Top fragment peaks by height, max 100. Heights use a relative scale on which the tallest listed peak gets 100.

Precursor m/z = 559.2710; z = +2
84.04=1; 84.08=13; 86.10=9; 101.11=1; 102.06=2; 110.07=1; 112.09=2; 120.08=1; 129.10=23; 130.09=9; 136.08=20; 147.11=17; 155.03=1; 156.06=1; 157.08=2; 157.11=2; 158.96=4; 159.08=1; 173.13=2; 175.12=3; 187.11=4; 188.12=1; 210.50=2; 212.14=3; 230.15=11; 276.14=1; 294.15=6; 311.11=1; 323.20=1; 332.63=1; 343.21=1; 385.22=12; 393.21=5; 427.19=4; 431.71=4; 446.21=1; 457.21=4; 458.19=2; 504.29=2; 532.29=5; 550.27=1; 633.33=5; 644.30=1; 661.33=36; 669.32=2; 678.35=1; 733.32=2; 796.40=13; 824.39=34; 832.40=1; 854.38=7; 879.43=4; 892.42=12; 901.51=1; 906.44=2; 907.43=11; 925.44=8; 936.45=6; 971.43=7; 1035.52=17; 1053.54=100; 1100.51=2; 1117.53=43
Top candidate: RIDFEYM[Oxidation]K
ID confidence: 0.99
Mods: oxidation on M7
Chemical formula: C50H76N12O15S
Calculated monoisotopic mass: 1116.5274 Da
Matched intensity: 59%
Precursor neutral mass: 1116.527 Da
Labelled peaks:
m/z 147.11: y1+
m/z 294.15: y2+
m/z 457.21: y3+
m/z 733.32: y5+
m/z 385.22: b3+
m/z 532.29: b4+
m/z 661.33: b5+
m/z 824.39: b6+
m/z 971.43: b7+
m/z 129.10: y1-H2O+
m/z 130.09: y1-NH3+
m/z 230.15: y2-CH4SO+
m/z 276.14: y2-H2O+
m/z 393.21: y3-CH4SO+
m/z 669.32: y5-CH4SO+
m/z 644.30: b5-NH3+
m/z 907.43: b7-CH4SO+
m/z 504.29: a4+
m/z 633.33: a5+
m/z 796.40: a6+
m/z 550.27: prec-H2O++
m/z 1117.53: prec+
m/z 84.04: imm E-H2O
m/z 84.08: imm K-NH3
m/z 86.10: imm L/I
m/z 101.11: imm K
m/z 102.06: imm E
m/z 112.09: imm R-NH3
m/z 120.08: imm F
m/z 136.08: imm Y

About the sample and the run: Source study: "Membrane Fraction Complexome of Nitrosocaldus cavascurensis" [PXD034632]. Species sampled: Candidatus Nitrosocaldus cavascurensis. The study investigates the subunit composition of the archaeal ammonia monooxygenase (AMO) complex using blue-native PAGE complexome profiling of membrane protein complexes. This dataset covers the thermophilic ammonia-oxidizing archaeon Nitrosocaldus cavascurensis, grown as a bioreactor batch culture; selected gel bands from one membrane preparation were analysed by mass spectrometry. Sample conditions: material: cell membrane fraction; medium: freshwater medium with 1 mM ammonium chloride and 1 mM pyruvate; setting: bioreactor batch culture at 68 °C, pH 7.0; extract: n-dodecyl-beta-D-maltoside solubilized membrane proteins, blue-native PAGE gel bands. Proteins were cut into peptides with trypsin. The mass spectrometer was Q Exactive HF. Peaks come from MaxQuant's processed lists, in which most multiply charged fragments are given as 1+.